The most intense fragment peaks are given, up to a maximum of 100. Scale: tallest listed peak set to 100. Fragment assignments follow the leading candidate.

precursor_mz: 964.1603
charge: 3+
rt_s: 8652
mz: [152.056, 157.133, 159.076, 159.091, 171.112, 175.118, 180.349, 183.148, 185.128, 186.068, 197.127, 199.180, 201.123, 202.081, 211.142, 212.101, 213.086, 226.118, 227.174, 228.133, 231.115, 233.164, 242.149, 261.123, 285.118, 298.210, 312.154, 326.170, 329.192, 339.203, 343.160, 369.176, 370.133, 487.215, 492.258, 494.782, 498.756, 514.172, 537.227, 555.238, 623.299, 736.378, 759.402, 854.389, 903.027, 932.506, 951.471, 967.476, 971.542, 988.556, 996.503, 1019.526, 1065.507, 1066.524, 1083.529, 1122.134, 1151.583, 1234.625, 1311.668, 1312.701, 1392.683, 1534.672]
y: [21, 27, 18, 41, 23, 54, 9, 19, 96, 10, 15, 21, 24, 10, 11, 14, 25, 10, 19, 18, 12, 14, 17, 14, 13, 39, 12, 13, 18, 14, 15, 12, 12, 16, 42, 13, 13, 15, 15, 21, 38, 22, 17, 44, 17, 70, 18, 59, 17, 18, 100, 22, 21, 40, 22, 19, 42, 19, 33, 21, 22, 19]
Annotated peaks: [(157.133, "a2"), (175.118, "y1"), (185.128, "b2"), (228.133, "internal LGG"), (298.210, "b3"), (312.154, "y5 2+"), (326.170, "internal LPD"), (343.160, "internal DLGG"), (492.258, "y4"), (498.756, "y8 2+"), (555.238, "internal PDLGGD"), (623.299, "y5"), (736.378, "y6"), (996.503, "y8"), (1019.526, "y9-CH4SO"), (1065.507, "y9-H2O"), (1066.524, "y9-NH3"), (1083.529, "y9"), (1151.583, "b12"), (1234.625, "y12-CH4SO"), (1392.683, "y14-CH4SO")]
Peptide: ALLPDLGGDLADLVAGTGGTSPYLMGLM[Oxidation]R [0.90]
Modified residues: oxidation on M28; Theoretical neutral mass: 2889.4616 Da; Intensity explained: 46%; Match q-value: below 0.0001; From protein: Glutamate-ammonia ligase adenylyltransferase (glnE, Q5LQG7); Position in protein: 24-52; Observed mass: 2889.459 Da; Residues whose order the peaks leave open: A1-L2, P4-D12, L13-T20, P22-Y23, G26-M28

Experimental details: The study covers Alteromonas macleodii and Ruegeria pomeroyi DSS-3. Experimental condition: strain: DSS-3; material: cells; medium: glucose + acetate. Cleaved with trypsin. Source instrument: Orbitrap Fusion.